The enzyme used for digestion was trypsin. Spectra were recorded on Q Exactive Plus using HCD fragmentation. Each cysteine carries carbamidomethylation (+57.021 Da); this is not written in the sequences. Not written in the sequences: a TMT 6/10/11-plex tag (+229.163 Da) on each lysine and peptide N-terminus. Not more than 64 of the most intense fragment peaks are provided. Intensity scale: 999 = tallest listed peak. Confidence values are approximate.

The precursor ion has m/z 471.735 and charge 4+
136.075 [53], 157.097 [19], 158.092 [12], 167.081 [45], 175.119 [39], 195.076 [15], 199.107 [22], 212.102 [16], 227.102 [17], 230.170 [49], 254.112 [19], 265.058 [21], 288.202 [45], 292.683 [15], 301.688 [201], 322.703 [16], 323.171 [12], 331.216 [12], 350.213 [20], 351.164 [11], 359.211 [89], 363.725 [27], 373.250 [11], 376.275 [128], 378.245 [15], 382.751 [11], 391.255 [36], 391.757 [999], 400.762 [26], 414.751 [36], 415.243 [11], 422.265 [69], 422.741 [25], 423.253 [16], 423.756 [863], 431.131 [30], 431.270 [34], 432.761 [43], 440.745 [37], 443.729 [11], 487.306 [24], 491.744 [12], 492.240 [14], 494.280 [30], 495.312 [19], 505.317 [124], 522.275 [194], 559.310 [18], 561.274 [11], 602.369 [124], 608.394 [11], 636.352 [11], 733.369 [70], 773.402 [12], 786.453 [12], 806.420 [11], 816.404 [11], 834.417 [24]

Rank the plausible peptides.
* EYPNTPS(ph)PSPEK [probable, 90%]
* EYPNTPSPS(ph)PEK [outside chance, 5%]
Same sequence; the site is what is uncertain.

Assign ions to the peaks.
376.275: y1 +K, 505.317: y2 +E, 602.369: y3 +P, 301.688: y3(2+), 786.453: y5 +PS, 359.211: b1 +E, 522.275: b2 +Y, 733.369: b4 +PN, 834.417: b5 +T, 487.306: y2-H2O, 292.683: y3-H2O(2+), 816.404: b5-H2O, 331.216: a1, 494.280: a2, 806.420: a5, 136.075: Y immonium, 230.170: cleaved tag

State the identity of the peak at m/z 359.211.
Assignment for m/z 359.211: b1, i.e. the first residue (E), charge 1+.

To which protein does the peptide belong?
Pyridoxal phosphate homeostasis protein (plpbp, B1H1M3), residues 251 to 262.

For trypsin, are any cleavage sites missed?
No, none.